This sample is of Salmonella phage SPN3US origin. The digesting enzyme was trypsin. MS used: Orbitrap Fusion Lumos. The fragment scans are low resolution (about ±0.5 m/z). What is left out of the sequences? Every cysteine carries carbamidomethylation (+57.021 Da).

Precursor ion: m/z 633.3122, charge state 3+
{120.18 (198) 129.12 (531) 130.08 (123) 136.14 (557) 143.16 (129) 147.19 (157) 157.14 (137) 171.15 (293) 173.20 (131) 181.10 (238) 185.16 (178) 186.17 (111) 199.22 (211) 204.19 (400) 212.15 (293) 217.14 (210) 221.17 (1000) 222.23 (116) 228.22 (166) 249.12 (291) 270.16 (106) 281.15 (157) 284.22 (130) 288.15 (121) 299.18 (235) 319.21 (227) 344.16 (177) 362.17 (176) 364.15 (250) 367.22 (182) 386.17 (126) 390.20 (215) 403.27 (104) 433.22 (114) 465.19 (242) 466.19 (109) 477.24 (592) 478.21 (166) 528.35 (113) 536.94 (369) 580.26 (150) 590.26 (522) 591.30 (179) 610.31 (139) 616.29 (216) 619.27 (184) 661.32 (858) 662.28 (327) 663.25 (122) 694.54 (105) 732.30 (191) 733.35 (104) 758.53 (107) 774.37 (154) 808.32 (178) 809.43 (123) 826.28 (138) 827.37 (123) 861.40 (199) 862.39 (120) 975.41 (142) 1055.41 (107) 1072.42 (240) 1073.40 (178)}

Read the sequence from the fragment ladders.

The precursor's neutral mass is 1896.915 Da, given m/z 633.3122 and charge 3+.

y series read C-terminus first; origin at water plus a proton (19.018):
y1 147.19: +128.17 = K/Q
y2 204.19: +57.00 = G
y3 319.21: +115.02 = D
y4 390.20: +70.99 = A
y5 477.24: +87.04 = S
y6 590.26: +113.02 = L/I
y7 661.32: +71.06 = A
y8 774.37: +113.05 = L/I
y9 861.40: +87.03 = S
y10 975.41: +114.01 = N
Spacing between the final y ion and MH+: 922.51 = an unread stretch

From a start of one proton (1.007), the b ions read from the N-terminal end:
b2 249.12: +248.11 = a gap that may be F + T, or M(+15.99) + T (this step gives no order)
b3 364.15: +115.03 = D
b4 465.19: +101.04 = T
b? 826.28: +361.09 = an unread stretch

Joining the ladders at b 826.28 and y 975.41: 97.24 = P

Together the steps give <gap 248.11>DT<gap 361.09>PNSLALSADG(K/Q), with each open stretch written as its mass. Each L may be isoleucine.

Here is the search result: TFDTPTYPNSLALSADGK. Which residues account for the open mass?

TF accounts for the 248.11 gap (calc. 248.116).
PTY accounts for the 361.09 gap (calc. 361.164).
The peptide's calculated mass is 1896.911 Da.

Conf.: confident
Peaks accounted for: 147.19 y1 +K; 204.19 y2 +G; 319.21 y3 +D; 390.20 y4 +A; 477.24 y5 +S; 590.26 y6 +L; 661.32 y7 +A; 774.37 y8 +L; 861.40 y9 +S; 975.41 y10 +N; 536.94 y11(2+) +P; 249.12 b2 +TF; 364.15 b3 +D; 465.19 b4 +T; 826.28 b7 +PTY; 619.27 b11(2+); 129.12 y1-H2O; 808.32 b7-H2O; 221.17 a2; 120.18 Imm-F; 136.14 Imm-Y; 478.21 y5 isotope; 591.30 y6 isotope; 662.28 y7 isotope; 862.39 y9 isotope